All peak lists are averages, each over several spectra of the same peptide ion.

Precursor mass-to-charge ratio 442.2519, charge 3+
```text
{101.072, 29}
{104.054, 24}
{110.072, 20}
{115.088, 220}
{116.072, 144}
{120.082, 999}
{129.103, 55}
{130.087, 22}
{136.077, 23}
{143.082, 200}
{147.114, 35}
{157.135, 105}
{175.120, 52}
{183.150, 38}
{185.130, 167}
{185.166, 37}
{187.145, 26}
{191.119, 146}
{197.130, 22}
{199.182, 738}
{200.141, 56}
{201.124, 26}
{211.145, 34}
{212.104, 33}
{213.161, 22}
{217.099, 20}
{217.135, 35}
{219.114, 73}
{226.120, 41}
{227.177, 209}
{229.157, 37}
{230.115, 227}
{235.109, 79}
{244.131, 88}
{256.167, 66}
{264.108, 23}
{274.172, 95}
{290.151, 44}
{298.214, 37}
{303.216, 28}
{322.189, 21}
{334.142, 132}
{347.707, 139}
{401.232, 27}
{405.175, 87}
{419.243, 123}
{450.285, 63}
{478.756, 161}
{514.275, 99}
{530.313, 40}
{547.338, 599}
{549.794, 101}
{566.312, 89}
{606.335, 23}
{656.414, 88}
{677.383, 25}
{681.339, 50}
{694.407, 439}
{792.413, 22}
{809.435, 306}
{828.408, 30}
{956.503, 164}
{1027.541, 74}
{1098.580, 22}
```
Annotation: 115.088 [internal AA-CO] | 120.082 [Imm-F] | 129.103 [y1-H2O] | 130.087 [y1-NH3] | 143.082 [internal AA] | 147.114 [y1] | 157.135 [internal LA-CO] | 185.130 [internal LA] | 191.119 [internal AF-CO] | 199.182 [a2] | 217.135 [y3-NH3(2+)] | 219.114 [internal AF] | 227.177 [b2] | 256.167 [internal LAA] | 274.172 [y4(2+)] | 290.151 [internal AAF] | 298.214 [b3] | 303.216 [y2] | 334.142 [internal AFD] | 347.707 [y5(2+)] | 401.232 [internal PFR] | 405.175 [internal AAFD] | 450.285 [y3] | 478.756 [y7(2+)] | 514.275 [y8(2+)] | 530.313 [y4-NH3] | 547.338 [y4] | 549.794 [y9(2+)] | 606.335 [y10(2+)] | 677.383 [y5-NH3] | 694.407 [y5] | 792.413 [y6-NH3] | 809.435 [y6] | 956.503 [y7] | 1027.541 [y8] | 1098.580 [y9]
Possible identities:
1) LLAAFDFPFRK (99%)
Formula: C66H97N15O14
Theoretical neutral mass: 1323.7339 Da
Matched intensity: 79%
Cleavages seen: 10 of 10
From protein: Large ribosomal subunit protein uL5 (rplE, P62399)
Location: 169-179
Organism: Escherichia coli

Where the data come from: The sample is from Escherichia coli. Fragment ions were generated by HCD.